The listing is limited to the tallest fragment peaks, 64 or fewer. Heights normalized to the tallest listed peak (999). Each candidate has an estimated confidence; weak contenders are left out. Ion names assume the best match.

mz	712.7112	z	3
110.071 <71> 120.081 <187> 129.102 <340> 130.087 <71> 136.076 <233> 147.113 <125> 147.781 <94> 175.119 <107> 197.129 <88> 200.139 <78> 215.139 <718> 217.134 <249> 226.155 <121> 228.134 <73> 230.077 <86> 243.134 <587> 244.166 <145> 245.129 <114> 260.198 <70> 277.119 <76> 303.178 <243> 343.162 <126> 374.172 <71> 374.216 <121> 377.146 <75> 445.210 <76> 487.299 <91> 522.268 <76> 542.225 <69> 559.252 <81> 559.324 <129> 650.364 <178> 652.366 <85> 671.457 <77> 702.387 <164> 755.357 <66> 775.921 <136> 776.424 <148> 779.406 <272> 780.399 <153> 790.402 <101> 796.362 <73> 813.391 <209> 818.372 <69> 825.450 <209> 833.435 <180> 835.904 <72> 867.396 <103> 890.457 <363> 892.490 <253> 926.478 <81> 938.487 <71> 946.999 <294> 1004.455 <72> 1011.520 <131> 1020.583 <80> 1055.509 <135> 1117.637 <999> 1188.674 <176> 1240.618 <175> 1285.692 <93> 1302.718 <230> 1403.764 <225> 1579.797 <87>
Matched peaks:
- y1 +R, 175.119
- y2 +Q, 303.178
- y3 +A, 374.216
- y4 +I, 487.299
- y5 +Y, 650.364
- y6 +E, 779.406
- y7 +I, 892.490
- y8 +K, 1020.583
- y9 +P, 1117.637
- y9^2, 559.324
- y10 +A, 1188.674
- y11 +N, 1302.718
- y12 +T, 1403.764
- y12^2, 702.387
- y13^2 +F, 775.921
- y15^2 +ND, 890.457
- y16^2 +I, 946.999
- y17^2 +E, 1011.520
- b2 +IE, 243.134
- y11-NH3, 1285.692
- y16-NH3^2, 938.487
- a2, 215.139
- IN-CO internal, 200.139
- PK internal, 226.155
- IN internal, 228.134
- ND internal, 230.077
- IND internal, 343.162
- NDF internal, 377.146
- F immonium, 120.081
- Y immonium, 136.076
- y13^2 iso1, 776.424
- y6 iso1, 780.399
Ranked matches:
#1 IEINDFTNAPKIEYIAQR as its M+1 isotope, probability 90%
Chemical formula: C96H151N25O30 | Matched intensity: 66% | Bond coverage: 16 of 17 | Residues the ladder does not order: N4-D5

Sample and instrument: Species: Borreliella burgdorferi. Conditions of this sample: run type: fraction series; strain: B31-5A4; extract: total proteome, high pH reversed-phase fractionation; fraction: fraction 6.